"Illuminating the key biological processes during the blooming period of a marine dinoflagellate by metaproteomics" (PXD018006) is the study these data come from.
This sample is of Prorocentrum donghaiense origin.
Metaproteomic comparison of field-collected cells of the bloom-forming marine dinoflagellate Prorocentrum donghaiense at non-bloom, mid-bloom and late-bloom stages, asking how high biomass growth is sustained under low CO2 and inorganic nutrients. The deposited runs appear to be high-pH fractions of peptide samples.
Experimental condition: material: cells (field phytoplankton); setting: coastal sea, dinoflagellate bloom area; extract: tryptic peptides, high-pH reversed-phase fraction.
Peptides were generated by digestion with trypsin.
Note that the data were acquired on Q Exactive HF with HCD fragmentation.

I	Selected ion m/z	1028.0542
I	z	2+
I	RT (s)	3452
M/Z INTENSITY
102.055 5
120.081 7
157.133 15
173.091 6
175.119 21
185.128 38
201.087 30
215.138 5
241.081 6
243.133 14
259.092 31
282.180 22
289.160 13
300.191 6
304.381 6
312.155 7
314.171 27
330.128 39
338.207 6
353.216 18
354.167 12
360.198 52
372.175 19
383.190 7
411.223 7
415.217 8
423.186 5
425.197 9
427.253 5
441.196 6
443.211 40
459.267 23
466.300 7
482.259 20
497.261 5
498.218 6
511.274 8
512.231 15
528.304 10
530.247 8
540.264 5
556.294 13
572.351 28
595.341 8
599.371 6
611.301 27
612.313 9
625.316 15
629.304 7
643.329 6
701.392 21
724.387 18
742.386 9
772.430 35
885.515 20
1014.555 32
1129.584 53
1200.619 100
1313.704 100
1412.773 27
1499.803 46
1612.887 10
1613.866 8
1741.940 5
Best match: LAEELSVLADEIAELVANR
Est. probability: 99%
PTMs: none | Monoisotopic mass: 2054.0895 Da | Cleavages seen: 17 of 18 | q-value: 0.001 | Protein match: Uncharacterized protein (PCOR1329_LOCUS43990, A0ABN9U020) | Neutral mass: 2054.094 Da | Order taken from the database: L1-A2
Marked peaks: y_1 175.119; y_2 289.160; y_3 360.198; y_4 459.267; y_5 572.351; y_6 701.392; y_7 772.430; y_8 885.515; y_9 1014.555; y_10 1129.584; y_11 1200.619; y_12 1313.704; y_13 1412.773; y_14 1499.803; y_15 1612.887; y_16 1741.940; b_2 185.128; b_3 314.171; b_4 443.211; b_5 556.294; b_6 643.329; b_6-18 625.316; b_7-18 724.387; a_2 157.133; a_4 415.217; a_5 528.304; int(AE-28) 173.091; int(AE) 201.087; int(EL-28) 215.138; int(EE-18) 241.081; int(EL) 243.133; int(EE) 259.092; int(LSV-18) 282.180; int(LSV) 300.191; int(AEE) 330.128; int(EEL-18) 354.167; int(EEL) 372.175; int(IAEL) 427.253; immonium E 102.055